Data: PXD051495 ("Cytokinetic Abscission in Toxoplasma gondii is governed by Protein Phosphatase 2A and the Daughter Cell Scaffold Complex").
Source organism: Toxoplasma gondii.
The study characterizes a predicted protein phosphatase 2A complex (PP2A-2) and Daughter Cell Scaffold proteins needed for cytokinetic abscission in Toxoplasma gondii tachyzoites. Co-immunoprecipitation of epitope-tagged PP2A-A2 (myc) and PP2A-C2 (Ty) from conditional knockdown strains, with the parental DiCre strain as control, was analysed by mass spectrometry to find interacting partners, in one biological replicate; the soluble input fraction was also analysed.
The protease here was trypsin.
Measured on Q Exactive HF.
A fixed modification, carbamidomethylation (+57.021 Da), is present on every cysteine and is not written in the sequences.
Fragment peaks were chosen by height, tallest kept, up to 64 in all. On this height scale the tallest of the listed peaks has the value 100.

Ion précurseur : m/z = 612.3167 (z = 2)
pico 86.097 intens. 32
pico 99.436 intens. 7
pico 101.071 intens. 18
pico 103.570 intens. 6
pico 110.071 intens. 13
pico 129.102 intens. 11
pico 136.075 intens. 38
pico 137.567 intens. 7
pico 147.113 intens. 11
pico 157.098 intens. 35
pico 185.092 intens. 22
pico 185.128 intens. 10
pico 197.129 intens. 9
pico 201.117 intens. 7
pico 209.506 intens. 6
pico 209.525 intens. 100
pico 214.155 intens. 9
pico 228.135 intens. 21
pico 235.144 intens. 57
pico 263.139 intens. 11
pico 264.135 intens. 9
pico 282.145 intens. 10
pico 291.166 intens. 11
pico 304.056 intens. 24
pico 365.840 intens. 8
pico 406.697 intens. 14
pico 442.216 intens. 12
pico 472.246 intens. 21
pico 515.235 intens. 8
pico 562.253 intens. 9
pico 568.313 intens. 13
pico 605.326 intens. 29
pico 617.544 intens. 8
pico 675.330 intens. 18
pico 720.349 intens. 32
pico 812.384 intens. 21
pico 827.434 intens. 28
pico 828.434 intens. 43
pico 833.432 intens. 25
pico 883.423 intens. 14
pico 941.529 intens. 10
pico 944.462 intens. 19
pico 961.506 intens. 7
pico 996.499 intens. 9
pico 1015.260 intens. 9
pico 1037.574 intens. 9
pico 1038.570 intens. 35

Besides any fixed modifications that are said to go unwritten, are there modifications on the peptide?
No.

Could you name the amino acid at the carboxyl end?
Lysine (K).

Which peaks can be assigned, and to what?
86.097 imm. L/I; 101.071 imm. Q; 129.102 y1-H2O; 136.075 imm. Y; 147.113 y1; 235.144 a2; 263.139 b2; 291.166 y3; 472.246 y10-H2O 2+; 605.326 y7; 720.349 y8; 833.432 y9; 944.462 y10-NH3

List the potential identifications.
YVQIDGGSLGSK
Match confidence: high

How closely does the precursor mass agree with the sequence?
The error is -0.4 ppm, given a calculated m/z of 612.3170.

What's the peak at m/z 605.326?
For m/z 605.326, the assignment is y7: the last 7 residues (GGSLGSK), charge 1+.

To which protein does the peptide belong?
Uncharacterized protein (TGME49_209420, A0A125YUC5), residues 216 to 227.